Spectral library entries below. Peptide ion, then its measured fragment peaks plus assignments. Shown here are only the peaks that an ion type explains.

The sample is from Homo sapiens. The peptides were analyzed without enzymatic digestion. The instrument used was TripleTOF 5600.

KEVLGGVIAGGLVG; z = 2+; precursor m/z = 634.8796
1094.649:1.00 [b12]
981.585:0.77 [b11]
867.526:0.30 [b9]
796.505:0.25 [b8]
1268.748:0.20 [precursor]
175.105:0.16 [y2]
683.413:0.16 [b7]
584.339:0.12 [b6]
470.298:0.12 [b4]
258.141:0.11 [b2]
597.362:0.10 [b13^2+]
327.200:0.09 [y4-H2O]
655.409:0.09 [a7]
924.542:0.08 [b10]
339.198:0.08 [b3-H2O]
547.840:0.07 [b12^2+]
357.219:0.07 [b3]
Reliability: 99%

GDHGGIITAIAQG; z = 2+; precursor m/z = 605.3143
822.408:1.00 [b9]
187.074:0.77 [y2-NH3]
275.137:0.77 [y3]
186.090:0.74 [y2-H2O]
935.494:0.72 [b10]
1006.537:0.60 [b11]
804.396:0.53 [b9-H2O]
509.253:0.44 [a6]
537.245:0.38 [b6]
733.361:0.36 [b8-H2O]
258.112:0.35 [y3-NH3]
424.154:0.33 [b5]
650.320:0.29 [b7]
751.382:0.25 [b8]
310.118:0.24 [b3]
110.071:0.22 [H immonium]
282.119:0.20 [a3]
Reliability: 99%

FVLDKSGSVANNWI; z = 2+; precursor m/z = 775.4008
219.149:1.00 [a2]
159.091:0.69 [W immonium]
247.144:0.63 [b2]
120.081:0.55 [F immonium]
1232.624:0.46 [b12]
1549.794:0.33 [precursor]
318.177:0.28 [y2]
1004.522:0.24 [b10]
933.504:0.23 [b9]
986.512:0.22 [b10-H2O]
244.129:0.21 [int. GSV]
1303.672:0.21 [y12]
1418.691:0.18 [b13]
701.334:0.15 [b13-NH3^2+]
1190.602:0.15 [y11]
915.504:0.14 [b9-H2O]
1118.588:0.12 [b11]
617.312:0.12 [y5]
315.165:0.12 [int. GSVA]
817.407:0.11 [b8-NH3]
1215.577:0.10 [b12-NH3]
Reliability: 99%